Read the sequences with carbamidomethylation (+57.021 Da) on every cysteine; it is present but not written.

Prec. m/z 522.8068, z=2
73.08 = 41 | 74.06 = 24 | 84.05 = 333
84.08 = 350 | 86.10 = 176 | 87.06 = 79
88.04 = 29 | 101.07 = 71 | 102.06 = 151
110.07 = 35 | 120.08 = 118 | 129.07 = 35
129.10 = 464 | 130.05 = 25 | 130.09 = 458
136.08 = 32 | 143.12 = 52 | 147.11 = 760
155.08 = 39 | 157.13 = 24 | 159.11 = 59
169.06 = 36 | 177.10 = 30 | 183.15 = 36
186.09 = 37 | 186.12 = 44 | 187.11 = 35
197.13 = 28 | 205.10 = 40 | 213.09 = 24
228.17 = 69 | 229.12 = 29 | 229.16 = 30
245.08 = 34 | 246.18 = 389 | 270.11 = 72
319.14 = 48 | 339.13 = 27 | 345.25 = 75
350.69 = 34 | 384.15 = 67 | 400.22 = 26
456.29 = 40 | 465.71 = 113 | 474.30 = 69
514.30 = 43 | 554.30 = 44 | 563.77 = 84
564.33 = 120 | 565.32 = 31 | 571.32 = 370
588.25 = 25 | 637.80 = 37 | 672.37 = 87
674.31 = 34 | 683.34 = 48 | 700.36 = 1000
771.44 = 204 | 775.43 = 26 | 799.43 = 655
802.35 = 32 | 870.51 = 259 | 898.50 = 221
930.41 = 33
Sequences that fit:
* RISVDEVVK (confident, 99%)
PTMs: none | Bond coverage: 6 of 8 | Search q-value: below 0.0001 | Taxon: Gibberella zeae
Peaks accounted for: 84.05 immonium E-H2O, 84.08 immonium K-NH3, 86.10 immonium L/I, 88.04 immonium D, 102.06 immonium E, 129.10 y1-H2O, 130.09 y1-NH3, 147.11 y1, 159.11 internal SV-CO, 187.11 internal SV, 228.17 y2-H2O, 229.12 internal EV, 229.16 y2-NH3, 245.08 internal DE, 246.18 y2, 345.25 y3, 350.69 b6++, 400.22 b7++, 456.29 b4, 474.30 y4, 514.30 p-NH3++, 554.30 b5-NH3, 571.32 b5, 672.37 a6, 683.34 b6-NH3, 700.36 b6, 771.44 a7, 775.43 y7, 799.43 b7, 870.51 a8, 898.50 b8

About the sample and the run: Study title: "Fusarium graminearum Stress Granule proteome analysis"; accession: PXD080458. The sample was taken from Fusarium graminearum. Sample details: extract: stress granule-enriched fraction. Cleavage enzyme: trypsin. Mass spectrometer used: Q Exactive.